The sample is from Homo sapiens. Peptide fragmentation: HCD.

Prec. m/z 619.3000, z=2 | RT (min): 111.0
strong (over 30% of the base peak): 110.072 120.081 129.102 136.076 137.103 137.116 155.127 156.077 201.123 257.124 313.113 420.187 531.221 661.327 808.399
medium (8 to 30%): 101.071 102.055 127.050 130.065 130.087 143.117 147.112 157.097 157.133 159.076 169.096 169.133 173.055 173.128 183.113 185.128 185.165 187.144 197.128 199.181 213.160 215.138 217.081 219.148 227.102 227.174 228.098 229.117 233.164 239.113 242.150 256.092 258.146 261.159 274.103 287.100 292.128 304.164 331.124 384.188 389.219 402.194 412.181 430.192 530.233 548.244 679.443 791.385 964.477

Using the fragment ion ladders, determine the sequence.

Precursor: m/z 619.3000; charge: 2+; neutral mass: 1236.585 Da.

y series, reading in from the C-terminus, initial value water plus a proton (19.018):
y1 156.077: +137.059 = H
y2 257.124: +101.047 = T
y3 420.187: +163.063 = Y
y4 548.244: +128.057 = Q
y5 661.327: +113.083 = L/I
y6 808.399: +147.072 = F
Interval from the last y ion to the full peptide (MH+): 429.19 = a gap (residues unknown)

b series, read from the N-terminus, beginning at a proton (1.007):
b2 173.055: +172.048 = possibly D + G (order not shown)
b3 274.103: +101.048 = T
b4 331.124: +57.021 = G
b5 430.192: +99.068 = V

Together the steps give (172.048 Da)TGVFLQYTH, with each open stretch written as its mass. Leu and Ile weigh the same, so both are written L.

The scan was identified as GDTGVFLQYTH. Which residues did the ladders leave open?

172.048 Da is GD, whose residues add up to 172.048.
The whole peptide comes to 1236.578 Da, against 1236.585 measured.

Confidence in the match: high, 99%
Ion assignments: 156.08 y1, 120.08 immonium F, 136.08 immonium Y, 808.40 y6, 110.07 immonium H, 313.11 b4-18, 257.12 y2, 420.19 y3, 129.10 internal-GV-28, 531.22 y4-17, 661.33 y5, 101.07 immonium Q, 159.08 internal-TG, 258.15 internal-TGV, 233.16 internal-FL-28, 239.11 y2-18, 430.19 b5, 402.19 a5, 261.16 internal-FL, 389.22 internal-FLQ, 530.23 y4-18, 274.10 b3, 331.12 b4, 548.24 y4, 412.18 b5-18, 157.10 internal-GV, 256.09 b3-18, 242.15 internal-LQ, 173.06 b2, 304.16 internal-GVF, 217.08 internal-DT, 292.13 internal-QY